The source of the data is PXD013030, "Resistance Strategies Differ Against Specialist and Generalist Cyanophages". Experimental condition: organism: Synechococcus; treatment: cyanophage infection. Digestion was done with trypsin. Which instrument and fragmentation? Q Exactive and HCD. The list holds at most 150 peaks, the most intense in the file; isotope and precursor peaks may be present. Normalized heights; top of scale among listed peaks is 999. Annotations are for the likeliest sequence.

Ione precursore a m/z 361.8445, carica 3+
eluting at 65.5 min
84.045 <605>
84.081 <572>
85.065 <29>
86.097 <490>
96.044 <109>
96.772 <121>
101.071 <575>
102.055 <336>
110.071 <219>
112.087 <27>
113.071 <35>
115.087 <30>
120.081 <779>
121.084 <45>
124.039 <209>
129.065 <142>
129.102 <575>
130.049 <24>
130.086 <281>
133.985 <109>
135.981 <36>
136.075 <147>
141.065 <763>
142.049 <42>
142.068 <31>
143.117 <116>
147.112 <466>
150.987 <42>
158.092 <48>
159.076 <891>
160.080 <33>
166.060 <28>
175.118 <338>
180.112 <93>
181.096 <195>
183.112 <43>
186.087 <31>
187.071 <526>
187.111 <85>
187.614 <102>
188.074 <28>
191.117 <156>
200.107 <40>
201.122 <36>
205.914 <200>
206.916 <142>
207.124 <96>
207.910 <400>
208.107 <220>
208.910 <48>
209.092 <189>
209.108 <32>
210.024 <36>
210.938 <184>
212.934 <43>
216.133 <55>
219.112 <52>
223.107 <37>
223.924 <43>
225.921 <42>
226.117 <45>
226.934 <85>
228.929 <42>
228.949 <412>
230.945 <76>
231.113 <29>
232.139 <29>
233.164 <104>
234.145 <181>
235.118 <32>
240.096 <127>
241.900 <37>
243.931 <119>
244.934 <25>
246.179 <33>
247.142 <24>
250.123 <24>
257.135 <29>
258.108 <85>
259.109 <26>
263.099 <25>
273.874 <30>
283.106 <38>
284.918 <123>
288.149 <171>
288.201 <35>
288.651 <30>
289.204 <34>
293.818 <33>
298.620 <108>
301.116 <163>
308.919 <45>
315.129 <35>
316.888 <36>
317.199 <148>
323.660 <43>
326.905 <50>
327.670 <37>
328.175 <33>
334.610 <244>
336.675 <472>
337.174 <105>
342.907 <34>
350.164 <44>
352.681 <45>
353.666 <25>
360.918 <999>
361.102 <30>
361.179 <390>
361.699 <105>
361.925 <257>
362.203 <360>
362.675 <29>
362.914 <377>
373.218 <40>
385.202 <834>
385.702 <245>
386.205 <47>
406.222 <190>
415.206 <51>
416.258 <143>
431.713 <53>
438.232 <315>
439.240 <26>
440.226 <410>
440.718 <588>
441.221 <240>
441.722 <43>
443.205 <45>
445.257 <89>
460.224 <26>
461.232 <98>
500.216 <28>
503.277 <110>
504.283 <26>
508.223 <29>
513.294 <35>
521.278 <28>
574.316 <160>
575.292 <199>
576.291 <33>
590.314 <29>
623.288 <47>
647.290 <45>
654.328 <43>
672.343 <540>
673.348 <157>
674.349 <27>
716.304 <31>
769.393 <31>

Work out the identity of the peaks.
y1 147.112
y2 234.145
y4 438.232
y5 575.292
y5 2+ 288.149
y6 672.343
y6 2+ 336.675
y7 769.393
y7 2+ 385.202
y7 3+ 257.135
b2 187.071
b3 315.129
y1-H2O 129.102
y1-NH3 130.086
y2-H2O 216.133
y6-H2O 654.328
y6-H2O 2+ 327.670
y8-H2O 2+ 440.226
y8-NH3 2+ 440.718
a2 159.076
int PPHGFS 623.288
imm(E-H2O) 84.045
imm(K-NH3) 84.081
imm(Q) 101.071
imm(E) 102.055
imm(H) 110.071
imm(F) 120.081
imm(F) M+1 121.084
a2 M+1 160.080
b2 M+1 188.074
y5 2+ M+1 288.651
y6 2+ M+1 337.174
y7 2+ M+1 385.702
y7 2+ M+2 386.205
y8-NH3 2+ M+1 441.221
y8-NH3 2+ M+2 441.722
y5 M+1 576.291
y6 M+1 673.348
y6 M+2 674.349

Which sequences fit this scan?
GEQPPHGFSK - 99%